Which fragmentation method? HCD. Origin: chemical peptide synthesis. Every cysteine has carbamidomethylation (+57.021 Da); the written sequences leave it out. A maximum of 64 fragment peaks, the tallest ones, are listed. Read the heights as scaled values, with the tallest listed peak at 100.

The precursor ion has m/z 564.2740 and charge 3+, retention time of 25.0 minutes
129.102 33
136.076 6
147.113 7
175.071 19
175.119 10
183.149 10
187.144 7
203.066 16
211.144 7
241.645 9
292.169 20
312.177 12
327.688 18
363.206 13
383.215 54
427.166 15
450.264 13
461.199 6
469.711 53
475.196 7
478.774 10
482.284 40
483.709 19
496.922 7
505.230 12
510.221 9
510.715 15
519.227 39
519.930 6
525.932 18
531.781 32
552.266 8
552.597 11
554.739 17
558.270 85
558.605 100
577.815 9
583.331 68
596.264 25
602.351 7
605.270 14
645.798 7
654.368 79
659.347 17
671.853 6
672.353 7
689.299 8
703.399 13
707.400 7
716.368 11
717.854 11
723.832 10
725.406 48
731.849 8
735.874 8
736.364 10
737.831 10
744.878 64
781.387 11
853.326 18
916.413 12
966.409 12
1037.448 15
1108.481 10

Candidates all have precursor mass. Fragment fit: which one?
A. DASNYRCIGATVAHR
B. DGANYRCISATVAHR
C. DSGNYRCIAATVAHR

Candidate C. How many b and y ions match? 14 for A, 14 for B and 24 for C.

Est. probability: 99%
Fragment annotation: 136.076 = imm. Y, 175.071 = a2, 175.119 = y1, 203.066 = b2, 241.645 = y4^2, 292.169 = y5^2, 312.177 = y2, 327.688 = y6^2, 363.206 = y7^2, 383.215 = y3, 427.166 = b7^2, 475.196 = b8-17^2, 482.284 = y4, 483.709 = b8^2, 496.922 = y13^3, 510.221 = b9-18^2, 510.715 = b9-17^2, 519.227 = b9^2, 525.932 = y14^3, 558.270 = prec-18^3, 558.605 = prec-18^3 isotope, 577.815 = y10^2, 583.331 = y5, 596.264 = b11-18^2, 605.270 = b11^2, 645.798 = b12-18^2, 654.368 = y6, 659.347 = y11^2, 707.400 = y7-18, 716.368 = y12^2, 725.406 = y7, 735.874 = y13-18^2, 736.364 = y13-17^2, 744.878 = y13^2, 853.326 = b7, 966.409 = b8, 1037.448 = b9, 1108.481 = b10